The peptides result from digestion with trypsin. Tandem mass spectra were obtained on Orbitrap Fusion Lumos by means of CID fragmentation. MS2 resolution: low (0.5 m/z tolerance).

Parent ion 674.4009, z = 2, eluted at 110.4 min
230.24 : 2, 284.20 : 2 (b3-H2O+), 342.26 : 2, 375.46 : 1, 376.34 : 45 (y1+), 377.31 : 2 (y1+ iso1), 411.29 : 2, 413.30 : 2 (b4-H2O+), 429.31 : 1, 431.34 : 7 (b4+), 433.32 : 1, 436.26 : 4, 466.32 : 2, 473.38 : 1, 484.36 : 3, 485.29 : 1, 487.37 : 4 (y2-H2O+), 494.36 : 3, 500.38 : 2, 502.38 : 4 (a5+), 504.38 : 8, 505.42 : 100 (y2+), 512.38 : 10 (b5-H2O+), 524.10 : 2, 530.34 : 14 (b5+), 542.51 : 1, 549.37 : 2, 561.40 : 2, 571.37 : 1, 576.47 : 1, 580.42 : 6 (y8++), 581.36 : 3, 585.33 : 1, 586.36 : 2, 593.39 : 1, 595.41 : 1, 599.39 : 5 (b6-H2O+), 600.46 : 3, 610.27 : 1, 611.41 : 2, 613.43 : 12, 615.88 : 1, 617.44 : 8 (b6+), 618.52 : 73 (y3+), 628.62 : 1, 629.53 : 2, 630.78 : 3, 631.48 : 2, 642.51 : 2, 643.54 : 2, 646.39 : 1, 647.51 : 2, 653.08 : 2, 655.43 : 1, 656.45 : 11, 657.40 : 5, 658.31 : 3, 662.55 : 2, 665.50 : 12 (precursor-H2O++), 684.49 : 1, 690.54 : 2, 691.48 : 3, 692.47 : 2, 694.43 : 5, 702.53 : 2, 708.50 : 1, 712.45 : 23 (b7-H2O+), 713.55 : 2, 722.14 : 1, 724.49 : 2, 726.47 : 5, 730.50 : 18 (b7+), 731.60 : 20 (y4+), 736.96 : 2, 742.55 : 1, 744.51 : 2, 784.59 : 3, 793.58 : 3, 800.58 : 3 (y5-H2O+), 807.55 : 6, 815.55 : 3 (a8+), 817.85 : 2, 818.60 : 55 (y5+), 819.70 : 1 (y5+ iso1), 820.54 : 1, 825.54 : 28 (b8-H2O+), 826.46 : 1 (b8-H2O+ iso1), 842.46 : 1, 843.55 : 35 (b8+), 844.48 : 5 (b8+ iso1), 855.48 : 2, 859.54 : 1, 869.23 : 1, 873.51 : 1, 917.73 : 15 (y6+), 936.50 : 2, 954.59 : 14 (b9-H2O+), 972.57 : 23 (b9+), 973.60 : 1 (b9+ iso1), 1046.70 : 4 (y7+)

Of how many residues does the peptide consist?
A total of 10 residues.

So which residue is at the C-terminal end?
Lysine, written K.

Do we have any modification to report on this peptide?
Yes; a TMT 6/10/11-plex tag on K10.

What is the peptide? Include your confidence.
TSLEVSLLEK(tmt), probability 99%

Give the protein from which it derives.
Proteasome assembly chaperone 1 (PSMG1, O95456), residues 56 to 65.